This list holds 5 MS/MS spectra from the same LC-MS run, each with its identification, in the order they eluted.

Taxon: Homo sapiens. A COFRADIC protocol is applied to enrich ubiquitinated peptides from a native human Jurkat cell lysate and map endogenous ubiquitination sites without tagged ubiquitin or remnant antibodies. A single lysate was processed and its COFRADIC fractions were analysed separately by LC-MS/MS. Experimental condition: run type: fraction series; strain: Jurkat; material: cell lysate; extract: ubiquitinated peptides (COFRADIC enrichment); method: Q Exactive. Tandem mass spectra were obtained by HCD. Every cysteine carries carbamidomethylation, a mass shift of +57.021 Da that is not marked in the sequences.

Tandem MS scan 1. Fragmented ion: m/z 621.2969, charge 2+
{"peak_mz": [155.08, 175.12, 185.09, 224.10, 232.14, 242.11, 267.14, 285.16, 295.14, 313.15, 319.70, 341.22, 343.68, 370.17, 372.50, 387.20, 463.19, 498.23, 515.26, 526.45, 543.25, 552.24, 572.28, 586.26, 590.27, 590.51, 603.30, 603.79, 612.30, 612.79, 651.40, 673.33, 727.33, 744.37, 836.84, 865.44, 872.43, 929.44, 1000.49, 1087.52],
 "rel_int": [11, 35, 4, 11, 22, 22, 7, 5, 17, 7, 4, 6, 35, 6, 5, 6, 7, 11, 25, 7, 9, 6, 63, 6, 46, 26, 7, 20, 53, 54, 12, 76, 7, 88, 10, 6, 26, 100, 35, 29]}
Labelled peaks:
175.12	y1 +R
232.14	y2 +G
515.26	y5 +PGE
572.28	y6 +G
673.33	y7 +T
744.37	y8 +A
872.43	y9 +Q
929.44	y10 +G
1000.49	y11 +A
1087.52	y12 +S
155.08	b2 +GP
242.11	b3 +S
313.15	b4 +A
370.17	b5 +G
498.23	b6 +Q
727.33	b9 +ATG
224.10	b3-H2O
295.14	b4-H2O
552.24	b7-NH3
285.16	a4
612.30	precursor-H2O^2
612.79	precursor-NH3^2
185.09	PS internal
Peptide: GPSAGQATGPGEGR (99%)

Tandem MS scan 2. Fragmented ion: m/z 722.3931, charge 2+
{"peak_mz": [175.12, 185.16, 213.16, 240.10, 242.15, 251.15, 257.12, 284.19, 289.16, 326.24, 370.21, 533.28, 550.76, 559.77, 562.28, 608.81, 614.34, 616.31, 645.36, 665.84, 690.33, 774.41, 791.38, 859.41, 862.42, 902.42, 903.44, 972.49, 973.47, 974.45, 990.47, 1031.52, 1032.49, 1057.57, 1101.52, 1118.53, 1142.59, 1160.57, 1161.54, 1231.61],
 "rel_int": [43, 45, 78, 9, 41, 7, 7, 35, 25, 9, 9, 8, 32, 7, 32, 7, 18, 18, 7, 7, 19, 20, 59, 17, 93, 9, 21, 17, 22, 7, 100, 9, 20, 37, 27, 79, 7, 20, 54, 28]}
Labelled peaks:
175.12	y1 +R
289.16	y2 +N
562.28	y4 +CL
690.33	y5 +Q
791.38	y6 +T
862.42	y7 +A
990.47	y8 +Q
1118.53	y9 +Q
559.77	y9^2
1231.61	y10 +I
616.31	y10^2
213.16	b2 +VL
326.24	b3 +I
550.76	y9-H2O^2
185.16	a2
242.15	IQ internal
257.12	QQ internal
370.21	IQQ internal
Peptide: VLIQQATQCLNR (99%)

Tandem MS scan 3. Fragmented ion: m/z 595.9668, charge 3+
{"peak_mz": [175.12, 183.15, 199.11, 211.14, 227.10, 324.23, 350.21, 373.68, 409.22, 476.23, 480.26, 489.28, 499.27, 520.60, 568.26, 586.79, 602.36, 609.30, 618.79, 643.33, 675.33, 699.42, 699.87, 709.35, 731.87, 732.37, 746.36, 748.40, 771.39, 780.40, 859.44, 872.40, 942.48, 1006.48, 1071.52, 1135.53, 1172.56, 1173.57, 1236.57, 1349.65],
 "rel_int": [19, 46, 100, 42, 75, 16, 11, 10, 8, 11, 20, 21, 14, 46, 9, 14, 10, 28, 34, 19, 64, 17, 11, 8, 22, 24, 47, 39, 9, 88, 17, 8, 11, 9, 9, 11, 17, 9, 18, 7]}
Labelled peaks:
175.12	y1 +R
409.22	y3 +AY
480.26	y4 +A
609.30	y5 +E
746.36	y6 +H
373.68	y6^2
859.44	y7 +I
1006.48	y8 +M[Oxidation]
1135.53	y9 +E
568.26	y9^2
1236.57	y10 +T
618.79	y10^2
1349.65	y11 +L
675.33	y11^2
731.87	y12^2 +L
780.40	y13^2 +P
520.60	y13^3
227.10	b2 +PE
942.48	y8-CH4SO
1071.52	y9-CH4SO
586.79	y10-CH4SO^2
643.33	y11-CH4SO^2
699.87	y12-CH4SO^2
748.40	y13-CH4SO^2
771.39	y13-H2O^2
199.11	a2
183.15	PL-CO internal
211.14	PL internal
324.23	PLL internal
732.37	y12^2 iso1
Peptide: PEPLLTEM[Oxidation]IHEAAYR (99%)

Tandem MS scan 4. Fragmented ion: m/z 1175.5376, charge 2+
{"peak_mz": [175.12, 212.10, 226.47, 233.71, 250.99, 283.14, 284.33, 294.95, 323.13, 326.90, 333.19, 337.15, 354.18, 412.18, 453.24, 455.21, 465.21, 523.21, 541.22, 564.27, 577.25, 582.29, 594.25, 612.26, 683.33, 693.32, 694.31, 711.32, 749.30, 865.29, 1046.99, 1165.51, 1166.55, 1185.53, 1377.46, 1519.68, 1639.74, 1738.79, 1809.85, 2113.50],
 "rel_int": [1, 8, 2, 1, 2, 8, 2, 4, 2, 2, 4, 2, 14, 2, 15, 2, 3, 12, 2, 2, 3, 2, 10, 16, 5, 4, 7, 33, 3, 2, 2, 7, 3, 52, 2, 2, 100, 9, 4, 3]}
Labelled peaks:
175.12	y1 +R
333.19	y3 +AS
577.25	y5 +ED
749.30	y7 +GD
1185.53	y11
1639.74	y15
1738.79	y16 +V
1809.85	y17 +A
541.22	b5
612.26	b6 +A
711.32	b7 +V
523.21	b5-H2O
594.25	b6-H2O
693.32	b7-H2O
694.31	b7-NH3
1166.55	precursor-H2O^2
212.10	PN internal
283.14	PNA internal
354.18	PNAA internal
412.18	EPNA internal
453.24	PNAAV internal
455.21	PDEI internal
Peptide: EEPNAAVPDEIPPLEGDEDASR (90%)

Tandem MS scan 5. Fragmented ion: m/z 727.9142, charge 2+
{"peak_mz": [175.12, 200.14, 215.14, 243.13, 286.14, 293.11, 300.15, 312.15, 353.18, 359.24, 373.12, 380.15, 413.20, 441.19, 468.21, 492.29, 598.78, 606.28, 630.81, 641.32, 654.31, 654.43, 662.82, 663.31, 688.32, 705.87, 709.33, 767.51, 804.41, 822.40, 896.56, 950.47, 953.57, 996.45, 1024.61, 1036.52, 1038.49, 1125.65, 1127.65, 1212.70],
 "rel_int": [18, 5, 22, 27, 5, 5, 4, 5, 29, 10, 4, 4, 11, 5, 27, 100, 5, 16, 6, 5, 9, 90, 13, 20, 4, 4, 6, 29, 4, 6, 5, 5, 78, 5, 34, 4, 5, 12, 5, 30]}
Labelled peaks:
175.12	y1 +R
359.24	y3 +AI
654.43	y6 +PVV
767.51	y7 +I
896.56	y8 +E
953.57	y9 +G
1024.61	y10 +A
1125.65	y11 +T
1212.70	y12 +S
243.13	b2 +LE
688.32	b7
312.15	b3-H2O
413.20	b4-H2O
215.14	a2
300.15	GEI internal
Peptide: LESTAGEIPVVAIR (99%)